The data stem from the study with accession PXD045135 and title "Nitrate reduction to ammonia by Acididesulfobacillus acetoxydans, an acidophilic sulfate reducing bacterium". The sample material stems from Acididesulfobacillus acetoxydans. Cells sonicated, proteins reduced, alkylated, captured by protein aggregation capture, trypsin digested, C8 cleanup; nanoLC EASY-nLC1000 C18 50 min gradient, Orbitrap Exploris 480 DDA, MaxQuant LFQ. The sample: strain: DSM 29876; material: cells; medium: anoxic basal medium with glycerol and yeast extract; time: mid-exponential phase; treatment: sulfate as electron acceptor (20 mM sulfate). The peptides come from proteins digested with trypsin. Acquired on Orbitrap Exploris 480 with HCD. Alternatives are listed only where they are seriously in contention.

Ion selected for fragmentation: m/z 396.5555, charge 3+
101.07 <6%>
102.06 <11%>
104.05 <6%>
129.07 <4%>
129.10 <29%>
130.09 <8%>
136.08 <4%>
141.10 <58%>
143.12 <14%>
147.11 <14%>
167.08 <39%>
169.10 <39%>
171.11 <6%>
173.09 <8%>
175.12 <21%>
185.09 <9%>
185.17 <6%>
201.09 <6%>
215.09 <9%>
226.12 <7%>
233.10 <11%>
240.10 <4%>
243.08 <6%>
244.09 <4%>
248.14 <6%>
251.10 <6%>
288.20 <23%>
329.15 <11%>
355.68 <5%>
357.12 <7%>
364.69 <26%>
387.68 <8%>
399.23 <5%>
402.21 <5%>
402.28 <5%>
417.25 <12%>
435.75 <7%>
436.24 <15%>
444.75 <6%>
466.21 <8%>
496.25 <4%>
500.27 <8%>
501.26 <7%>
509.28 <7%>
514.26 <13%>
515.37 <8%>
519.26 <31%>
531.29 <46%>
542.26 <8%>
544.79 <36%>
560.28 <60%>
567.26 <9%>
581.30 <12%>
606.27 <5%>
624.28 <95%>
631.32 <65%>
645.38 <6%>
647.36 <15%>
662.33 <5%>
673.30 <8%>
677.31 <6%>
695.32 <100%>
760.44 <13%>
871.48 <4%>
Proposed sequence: VAEQLKPSGMK
Conf.: very strong, 99%
Calculated mass: 1186.6380 Da
Error: +5.6 ppm
Share of listed intensity explained: 23%
Backbone bonds with an ion: 7 of 10
Precursor neutral mass: 1186.645 Da
Order taken from the database: P7-M10
Fragment matches: immonium Q (101.07) | immonium E (102.06) | immonium M (104.05) | y1-H2O (129.10) | y1-NH3 (130.09) | a2 (143.12) | y1 (147.11) | b2 (171.11) | y8-H2O 2+ (435.75) | y8-NH3 2+ (436.24) | y8 2+ (444.75) | y9-H2O 2+ (500.27) | y5-H2O (501.26) | y9 2+ (509.28) | y5 (519.26) | y10 2+ (544.79) | y6 (647.36) | y7 (760.44) | y8-NH3 (871.48)